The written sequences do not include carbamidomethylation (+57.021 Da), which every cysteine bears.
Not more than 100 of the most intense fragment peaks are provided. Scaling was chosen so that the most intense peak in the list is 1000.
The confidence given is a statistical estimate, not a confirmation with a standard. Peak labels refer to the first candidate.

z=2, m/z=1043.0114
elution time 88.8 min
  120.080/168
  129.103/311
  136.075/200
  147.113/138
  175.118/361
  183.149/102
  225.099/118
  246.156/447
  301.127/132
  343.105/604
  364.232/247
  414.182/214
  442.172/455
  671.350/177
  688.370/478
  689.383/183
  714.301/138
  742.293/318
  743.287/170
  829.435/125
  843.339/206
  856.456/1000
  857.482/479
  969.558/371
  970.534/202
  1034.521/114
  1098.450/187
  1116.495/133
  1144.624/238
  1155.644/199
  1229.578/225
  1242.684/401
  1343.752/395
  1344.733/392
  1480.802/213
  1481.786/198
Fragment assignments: {"y1 +R": 175.118, "y2 +A": 246.156, "y6": 688.370, "y8 +PA": 856.456, "y9 +L": 969.558, "y11 +SV": 1155.644, "y12 +S": 1242.684, "y13 +T": 1343.752, "y14 +H": 1480.802, "b3 +[Gln->pyro-Glu]-QCA": 343.105, "b4 +V": 442.172, "b6 +YH": 742.293, "b7 +T": 843.339, "b10 +SSV": 1116.495, "b11 +L": 1229.578, "y6-NH3": 671.350, "b10-H2O": 1098.450, "a4": 414.182, "a6": 714.301, "precursor-NH3++": 1034.521, "internal YH": 301.127, "imm F": 120.080, "imm Y": 136.075}
Best candidate: [Gln->pyro-Glu]-QCAVYHTSSVLPAPPFTAR (0.99)
PTMs: cyclisation to pyroglutamate on the N-terminus | Monoisotopic mass: 2084.0149 Da | Precursor error: -3.2 ppm | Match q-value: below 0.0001 | Protein match: Sialate O-acetylesterase (Siae, P82450) | Location: 518-536 | Precursor neutral mass: 2084.008 Da | Residues the ladder does not order: Q1-A3, S9-V10, P12-A13, P14-T17

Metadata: The sample is from Rattus norvegicus. Digestion protease: trypsin. Data acquired on Q Exactive.